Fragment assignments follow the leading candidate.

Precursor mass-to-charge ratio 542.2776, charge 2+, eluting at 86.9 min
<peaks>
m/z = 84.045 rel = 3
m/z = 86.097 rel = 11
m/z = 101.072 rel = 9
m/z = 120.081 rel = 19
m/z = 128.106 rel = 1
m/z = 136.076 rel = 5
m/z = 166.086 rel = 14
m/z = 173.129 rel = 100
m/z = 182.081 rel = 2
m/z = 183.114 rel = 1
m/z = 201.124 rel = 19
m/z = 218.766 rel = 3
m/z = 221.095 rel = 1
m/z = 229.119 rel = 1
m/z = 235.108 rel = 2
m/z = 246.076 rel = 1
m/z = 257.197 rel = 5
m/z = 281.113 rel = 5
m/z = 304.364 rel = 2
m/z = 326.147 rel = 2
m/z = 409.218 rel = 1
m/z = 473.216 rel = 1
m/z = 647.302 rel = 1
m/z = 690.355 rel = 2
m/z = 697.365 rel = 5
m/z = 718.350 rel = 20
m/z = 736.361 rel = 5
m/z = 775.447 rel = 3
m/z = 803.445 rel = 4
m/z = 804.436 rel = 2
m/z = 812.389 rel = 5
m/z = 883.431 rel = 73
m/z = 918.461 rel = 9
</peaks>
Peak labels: y1 = 166.09; y2 = 281.11; y5 = 697.37; y6 = 812.39; y7 = 883.43; b2 = 201.12; b6 = 690.36; b7 = 803.45; b8 = 918.46; b2-H2O = 183.11; a2 = 173.13; a7 = 775.45; internal LD = 229.12; immonium L/I = 86.10; immonium F = 120.08
Best candidate: TVADRFLDF
Certainty: firm, 99%
Modifications: none
Calculated mass: 1082.5397 Da
Precursor error: +0.9 ppm
Explained intensity: 80%
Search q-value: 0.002
Organism: Homo sapiens
Observed mass: 1082.541 Da
Residues whose order the peaks leave open: T1-V2, R5-F6

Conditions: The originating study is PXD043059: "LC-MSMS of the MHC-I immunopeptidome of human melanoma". Source species: Homo sapiens. The peptides were not produced by a protease digestion step. Spectra from orbitrap.